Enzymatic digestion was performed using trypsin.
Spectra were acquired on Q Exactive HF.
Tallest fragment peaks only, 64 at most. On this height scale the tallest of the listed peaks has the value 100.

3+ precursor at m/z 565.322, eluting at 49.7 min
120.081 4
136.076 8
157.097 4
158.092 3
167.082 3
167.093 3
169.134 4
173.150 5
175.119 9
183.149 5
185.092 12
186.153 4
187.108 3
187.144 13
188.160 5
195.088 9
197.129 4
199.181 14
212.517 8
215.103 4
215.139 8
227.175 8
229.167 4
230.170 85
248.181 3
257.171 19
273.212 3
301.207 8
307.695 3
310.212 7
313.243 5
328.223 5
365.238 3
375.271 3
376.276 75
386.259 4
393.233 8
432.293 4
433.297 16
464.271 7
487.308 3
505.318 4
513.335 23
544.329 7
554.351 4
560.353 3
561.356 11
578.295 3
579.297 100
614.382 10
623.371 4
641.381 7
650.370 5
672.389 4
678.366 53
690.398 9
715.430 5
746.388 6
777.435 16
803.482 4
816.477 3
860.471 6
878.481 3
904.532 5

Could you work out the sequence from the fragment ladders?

From precursor m/z 565.322 and charge 3+, the neutral mass comes to 1692.944 Da.

y ions read from the C-terminal end; the starting point is water plus a proton (19.018):
y1 376.276: +357.258 = K(+229.16)
y2 513.335: +137.059 = H
y3 614.382: +101.047 = T
y4 715.430: +101.048 = T
y5 816.477: +101.047 = T
Interval from the last y ion to the full peptide (MH+): 877.47 = a gap (residues unknown)

Reading from the N-terminal end, the b series starts at a proton (1.007):
b1 393.233: +392.226 = Y with the terminal +229.16
b2 464.271: +71.038 = A
b3 579.297: +115.026 = D
b4 678.366: +99.069 = V
b5 777.435: +99.069 = V
b6 878.481: +101.046 = T

The matching peptide is [TMT6plex]-YADVVTTTTHK[TMT6plex]; 1692.945 Da is its calculated mass.

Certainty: near certain, 99%
Assignments:
- 136.08: Y immonium
- 187.11: int(DV-CO)
- 215.10: int(DV)
- 230.17: cleaved tag
- 257.17: y2 2+
- 307.70: y3 2+
- 365.24: a1
- 376.28: y1
- 393.23: b1
- 464.27: b2
- 513.34: y2
- 579.30: b3
- 614.38: y3
- 650.37: a4
- 678.37: b4
- 715.43: y4
- 777.44: b5
- 816.48: y5
- 860.47: b6-H2O
- 878.48: b6